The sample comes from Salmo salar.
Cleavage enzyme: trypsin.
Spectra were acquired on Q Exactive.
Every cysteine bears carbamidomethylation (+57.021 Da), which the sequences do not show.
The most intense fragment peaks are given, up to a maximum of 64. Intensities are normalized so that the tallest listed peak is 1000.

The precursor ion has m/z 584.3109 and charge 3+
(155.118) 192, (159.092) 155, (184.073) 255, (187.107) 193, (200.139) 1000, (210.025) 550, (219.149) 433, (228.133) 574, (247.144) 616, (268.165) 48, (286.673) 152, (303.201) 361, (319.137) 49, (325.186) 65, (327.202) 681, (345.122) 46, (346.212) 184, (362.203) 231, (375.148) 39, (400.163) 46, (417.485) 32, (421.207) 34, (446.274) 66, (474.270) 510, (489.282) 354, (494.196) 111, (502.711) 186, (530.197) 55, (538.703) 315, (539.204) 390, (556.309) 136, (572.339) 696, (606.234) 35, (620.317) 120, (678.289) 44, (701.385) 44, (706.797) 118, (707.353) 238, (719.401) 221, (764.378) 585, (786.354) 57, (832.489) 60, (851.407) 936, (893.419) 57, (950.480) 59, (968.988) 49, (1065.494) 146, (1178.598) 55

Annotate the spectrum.
a(2) = 200.14 | y(8) = 851.41 | b(3) = 327.20 | internal-VF = 247.14 | y(7) = 764.38 | b(2) = 228.13 | b(4) = 474.27 | internal-VF-CO = 219.15 | y(3) = 303.20 | y(4) = 489.28 | y(6) = 707.35 | internal-VS = 187.11 | internal-VFV = 346.21 | imm W = 159.09 | y(10) = 1065.49 | b(5)-NH3 = 556.31 | y(5) = 620.32 | a(4) = 446.27 | y(9) = 950.48 | y(11) = 1178.60 | internal-MWG = 375.15

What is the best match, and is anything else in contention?
NIVFVIDVSGSMWGVK - almost certain, 99%

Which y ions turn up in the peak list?
y3, y4, y5, y6, y7, y8, y9, y10 and y11.

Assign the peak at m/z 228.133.
You are looking at b(2) at m/z 228.133, which corresponds to the first 2 residues (NI), charge 1+.

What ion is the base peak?
Peak at m/z 200.139, assigned a(2): the first 2 residues (NI), charge 1+, minus CO.